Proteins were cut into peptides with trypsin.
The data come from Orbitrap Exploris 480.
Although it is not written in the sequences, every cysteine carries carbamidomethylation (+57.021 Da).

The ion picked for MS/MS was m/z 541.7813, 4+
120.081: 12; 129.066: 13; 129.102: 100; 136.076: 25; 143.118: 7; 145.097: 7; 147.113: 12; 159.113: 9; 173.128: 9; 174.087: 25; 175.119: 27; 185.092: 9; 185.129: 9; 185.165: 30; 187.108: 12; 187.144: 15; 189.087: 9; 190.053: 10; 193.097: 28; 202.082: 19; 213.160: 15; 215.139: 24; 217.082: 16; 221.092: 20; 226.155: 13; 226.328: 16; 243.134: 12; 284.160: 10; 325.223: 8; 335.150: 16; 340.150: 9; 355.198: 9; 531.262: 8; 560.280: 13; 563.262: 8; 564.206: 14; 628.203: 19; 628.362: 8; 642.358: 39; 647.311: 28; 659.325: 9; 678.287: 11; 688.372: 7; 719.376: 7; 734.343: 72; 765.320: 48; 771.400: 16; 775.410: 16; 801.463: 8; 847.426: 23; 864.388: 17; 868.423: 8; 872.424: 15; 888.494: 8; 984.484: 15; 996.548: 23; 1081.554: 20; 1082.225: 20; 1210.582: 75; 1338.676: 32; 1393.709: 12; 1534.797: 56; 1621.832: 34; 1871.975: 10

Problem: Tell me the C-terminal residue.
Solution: Arginine, symbol R.

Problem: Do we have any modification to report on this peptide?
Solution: None.

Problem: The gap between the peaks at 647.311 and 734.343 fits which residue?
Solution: Observed difference: 87.032. Matching residue: serine (S). Residue mass: 87.032.

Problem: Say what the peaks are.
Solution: y1 (175.119); y5 (560.280); y6 (647.311); y7 (734.343); y8 (847.426); y9 (984.484); y11 (1210.582); y12 (1338.676); y13 2+ (719.376); y14 (1534.797); y15 (1621.832); b2 (202.082); a2 (174.087); internal VSP (284.160); internal PVK (325.223); internal KPE (355.198)

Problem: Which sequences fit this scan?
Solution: NSELVSPVKPEHLSSGQAER
ID confidence: 0.99

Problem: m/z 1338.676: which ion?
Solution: Ion y12 is the peak at m/z 1338.676: the last 12 residues (KPEHLSSGQAER), charge 1+.

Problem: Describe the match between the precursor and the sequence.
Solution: From the calculated m/z, 541.7803, an error of +1.9 ppm follows.